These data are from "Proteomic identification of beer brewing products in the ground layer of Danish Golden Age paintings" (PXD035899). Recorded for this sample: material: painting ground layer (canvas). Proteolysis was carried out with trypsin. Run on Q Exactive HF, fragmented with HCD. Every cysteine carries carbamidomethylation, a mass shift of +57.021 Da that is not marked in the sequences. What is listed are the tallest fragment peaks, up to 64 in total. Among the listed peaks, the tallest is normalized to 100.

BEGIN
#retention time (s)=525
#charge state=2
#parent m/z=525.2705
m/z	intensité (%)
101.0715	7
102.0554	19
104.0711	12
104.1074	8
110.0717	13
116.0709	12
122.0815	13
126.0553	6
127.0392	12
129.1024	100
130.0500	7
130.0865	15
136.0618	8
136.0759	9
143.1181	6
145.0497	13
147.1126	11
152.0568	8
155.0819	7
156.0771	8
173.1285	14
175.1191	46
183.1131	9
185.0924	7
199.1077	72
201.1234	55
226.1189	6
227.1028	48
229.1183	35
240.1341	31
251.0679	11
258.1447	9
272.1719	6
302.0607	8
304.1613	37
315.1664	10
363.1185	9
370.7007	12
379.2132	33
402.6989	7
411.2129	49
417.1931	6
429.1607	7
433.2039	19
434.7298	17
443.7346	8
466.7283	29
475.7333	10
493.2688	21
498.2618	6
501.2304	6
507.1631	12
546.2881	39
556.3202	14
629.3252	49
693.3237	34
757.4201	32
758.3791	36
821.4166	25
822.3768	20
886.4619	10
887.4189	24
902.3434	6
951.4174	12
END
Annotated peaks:
175.1191  y(1)
304.1613  y(2)
433.2039  y(3)
546.2881  y(4)
693.3237  y(5)
821.4166  y(6)
411.2129  y(6) 2+
475.7333  y(7) 2+
229.1183  b(2)
629.3252  y(5)-CH4SO
757.4201  y(6)-CH4SO
379.2132  y(6)-CH4SO 2+
402.6989  y(6)-NH3 2+
886.4619  y(7)-CH4SO
443.7346  y(7)-CH4SO 2+
466.7283  y(7)-H2O 2+
201.1234  a(2)
493.2688  p-CH4SO 2+
102.0554  imm. E
Likeliest peptide: VQ[Deamidated]KM[Oxidation]LEER, almost certain, 99%
Formula: C43H76N12O16S; Monoisotopic mass: 1048.5223 Da; Precursor error: +4.0 ppm; Explained intensity: 45%; Cleavages seen: 7 of 7; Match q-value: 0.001; Source protein: Alcohol dehydrogenase 4 (ADH4, P10127); Precursor neutral mass: 1048.526 Da; Residues whose order the peaks leave open: none